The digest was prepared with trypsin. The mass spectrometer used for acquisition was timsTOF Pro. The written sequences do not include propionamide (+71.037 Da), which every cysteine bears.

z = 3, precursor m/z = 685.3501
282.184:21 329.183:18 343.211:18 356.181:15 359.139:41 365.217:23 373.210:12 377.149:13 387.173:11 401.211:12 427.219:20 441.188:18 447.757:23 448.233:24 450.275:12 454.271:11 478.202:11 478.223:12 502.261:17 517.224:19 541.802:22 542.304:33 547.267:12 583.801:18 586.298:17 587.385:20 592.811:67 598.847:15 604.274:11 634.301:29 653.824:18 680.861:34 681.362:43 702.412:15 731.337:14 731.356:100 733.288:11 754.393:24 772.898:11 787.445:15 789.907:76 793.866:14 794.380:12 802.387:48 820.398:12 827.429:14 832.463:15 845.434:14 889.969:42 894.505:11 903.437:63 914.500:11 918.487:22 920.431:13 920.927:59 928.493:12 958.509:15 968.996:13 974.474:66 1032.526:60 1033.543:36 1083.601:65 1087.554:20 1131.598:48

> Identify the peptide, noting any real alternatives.
CTTVAFTQVNSEDKGALAK
Assignment confidence: high

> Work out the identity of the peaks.
587.39 [y6+]; 702.41 [y7+]; 918.49 [y9+]; 1032.53 [y10+]; 1131.60 [y11+]; 680.86 [y13++]; 754.39 [y14++]; 789.91 [y15++]; 889.97 [y17++]; 377.15 [b3+]; 359.14 [b3-H2O+]; 329.18 [internal TQV]; 373.21 [internal TTVA]; 681.36 [y13++ isotope]

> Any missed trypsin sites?
Uncut after K14; total 1.